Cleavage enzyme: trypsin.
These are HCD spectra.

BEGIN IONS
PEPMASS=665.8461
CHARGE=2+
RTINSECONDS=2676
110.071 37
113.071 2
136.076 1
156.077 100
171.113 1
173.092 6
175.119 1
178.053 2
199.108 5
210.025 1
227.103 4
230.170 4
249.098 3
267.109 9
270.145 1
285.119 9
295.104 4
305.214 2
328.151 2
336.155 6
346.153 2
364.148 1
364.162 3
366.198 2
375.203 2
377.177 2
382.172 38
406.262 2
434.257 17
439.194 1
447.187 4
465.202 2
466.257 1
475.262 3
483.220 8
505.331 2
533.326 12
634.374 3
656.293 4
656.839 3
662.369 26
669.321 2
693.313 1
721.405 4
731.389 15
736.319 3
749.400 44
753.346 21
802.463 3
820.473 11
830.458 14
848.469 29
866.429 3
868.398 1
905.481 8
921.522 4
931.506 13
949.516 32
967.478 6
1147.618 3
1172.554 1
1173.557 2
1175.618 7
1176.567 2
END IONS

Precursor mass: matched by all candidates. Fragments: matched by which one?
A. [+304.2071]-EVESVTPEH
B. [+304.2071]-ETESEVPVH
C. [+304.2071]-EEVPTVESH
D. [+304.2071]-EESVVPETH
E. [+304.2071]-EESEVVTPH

[+304.2071]-EVESVTPEH (A).

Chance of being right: 99%
Peaks accounted for: imm. H at 110.071, y1 at 156.077, int(TP-CO) at 171.113, int(TP) at 199.108, int(PE) at 227.103, y2-H2O at 267.109, y2 at 285.119, whole tag at 305.214, int(TPE) at 328.151, y3-H2O at 364.162, y3 at 382.172, a1 at 406.262, b1 at 434.257, y4 at 483.220, a2 at 505.331, b2 at 533.326, a3 at 634.374, precursor-H2O++ at 656.839, b3 at 662.369, y6 at 669.321, a4 at 721.405, b4-H2O at 731.389, b4 at 749.400, a5 at 820.473, b5-H2O at 830.458, b5 at 848.469, a6 at 921.522, b6-H2O at 931.506, b6 at 949.516, a8 at 1147.618, b8 at 1175.618